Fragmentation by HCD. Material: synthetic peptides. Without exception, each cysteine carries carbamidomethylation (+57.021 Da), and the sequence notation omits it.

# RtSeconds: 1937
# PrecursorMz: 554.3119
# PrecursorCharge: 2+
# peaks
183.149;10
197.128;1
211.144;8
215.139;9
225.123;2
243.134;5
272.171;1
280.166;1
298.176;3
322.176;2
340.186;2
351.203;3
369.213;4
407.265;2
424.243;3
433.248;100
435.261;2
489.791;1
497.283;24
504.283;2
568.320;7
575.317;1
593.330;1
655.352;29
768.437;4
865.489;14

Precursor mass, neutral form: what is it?
1106.609 Da, where the mass equals 2 times (m/z − 1.00728).

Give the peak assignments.
y2 +PR at 272.171 | y5 +PGA at 497.283 | y6 +A at 568.320 | y7 +S at 655.352 | y8 +I at 768.437 | y9 +P at 865.489 | y9++ at 433.248 | y10++ +L at 489.791 | b2 +EL at 243.134 | b3 +P at 340.186 | y9-H2O++ at 424.243 | b2-H2O at 225.123 | b3-H2O at 322.176 | b4-H2O at 435.261 | b6-H2O at 593.330 | a2 at 215.139 | internal-LP-CO at 183.149 | internal-LP at 211.144 | internal-PIS-H2O at 280.166 | internal-PIS at 298.176 | internal-PISA at 369.213

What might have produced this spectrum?
ELPISAPGAPR, 0.99

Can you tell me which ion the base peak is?
Peak m/z 433.248 -> y9++: the last 9 residues (PISAPGAPR), charge 2+.